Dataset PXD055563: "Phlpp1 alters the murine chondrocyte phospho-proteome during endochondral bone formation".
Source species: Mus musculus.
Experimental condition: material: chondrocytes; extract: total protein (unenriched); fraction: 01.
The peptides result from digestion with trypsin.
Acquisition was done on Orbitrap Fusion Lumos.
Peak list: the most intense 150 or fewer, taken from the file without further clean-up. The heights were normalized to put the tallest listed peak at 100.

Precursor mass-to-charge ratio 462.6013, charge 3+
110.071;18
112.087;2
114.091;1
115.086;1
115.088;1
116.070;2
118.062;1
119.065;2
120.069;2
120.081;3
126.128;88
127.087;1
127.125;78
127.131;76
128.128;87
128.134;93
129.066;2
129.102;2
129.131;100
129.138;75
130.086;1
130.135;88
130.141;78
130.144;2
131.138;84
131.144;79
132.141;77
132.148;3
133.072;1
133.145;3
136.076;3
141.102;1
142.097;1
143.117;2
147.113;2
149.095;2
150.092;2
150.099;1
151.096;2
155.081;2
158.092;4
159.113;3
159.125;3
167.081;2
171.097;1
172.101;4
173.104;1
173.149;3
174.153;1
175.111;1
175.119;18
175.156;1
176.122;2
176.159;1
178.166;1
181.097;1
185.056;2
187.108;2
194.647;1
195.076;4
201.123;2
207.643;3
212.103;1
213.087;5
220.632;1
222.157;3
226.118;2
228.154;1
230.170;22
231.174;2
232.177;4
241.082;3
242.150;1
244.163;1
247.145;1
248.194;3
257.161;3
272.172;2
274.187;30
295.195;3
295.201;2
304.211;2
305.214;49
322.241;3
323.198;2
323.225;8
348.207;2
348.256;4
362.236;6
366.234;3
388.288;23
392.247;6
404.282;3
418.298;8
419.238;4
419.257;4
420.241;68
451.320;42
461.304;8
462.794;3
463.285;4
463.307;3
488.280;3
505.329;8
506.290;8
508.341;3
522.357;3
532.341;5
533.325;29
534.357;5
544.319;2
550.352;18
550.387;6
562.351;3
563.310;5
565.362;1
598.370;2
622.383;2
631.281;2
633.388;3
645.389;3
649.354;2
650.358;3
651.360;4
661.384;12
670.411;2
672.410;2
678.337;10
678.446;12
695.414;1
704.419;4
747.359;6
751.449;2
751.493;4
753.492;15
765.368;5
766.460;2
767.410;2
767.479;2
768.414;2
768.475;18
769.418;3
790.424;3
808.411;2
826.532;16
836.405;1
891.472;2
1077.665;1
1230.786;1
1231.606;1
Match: [+304.2071]-GGSGDSAVK[+304.2071] (90%)
PTMs: a TMTpro tag on the N-terminus and a TMTpro tag on K9
Formula: C46[13C]14H102N12[15N]4O20
Mass error: +1.0 ppm
Intensity explained: 67%
Backbone bonds with an ion: 8 of 8
Measured neutral mass: 1384.782 Da
Residues the ladder does not order: none
Ions assigned:
- y1, 451.320
- y2, 550.387
- b1, 362.236
- b2, 419.257
- b3, 506.290
- b4, 563.310
- b5, 678.337
- b6, 765.368
- b7, 836.405
- b3-H2O, 488.280
- b6-H2O, 747.359
- a7, 808.411
- tag ion, 305.214
- reporter, 126.128
- reporter, 127.125
- reporter, 127.131
- reporter, 128.128
- reporter, 128.134
- reporter, 129.131
- reporter, 129.138
- reporter, 130.135
- reporter, 130.141
- reporter, 130.144
- reporter, 131.138
- reporter, 131.144
- reporter, 132.141
- reporter, 132.148
- reporter, 133.145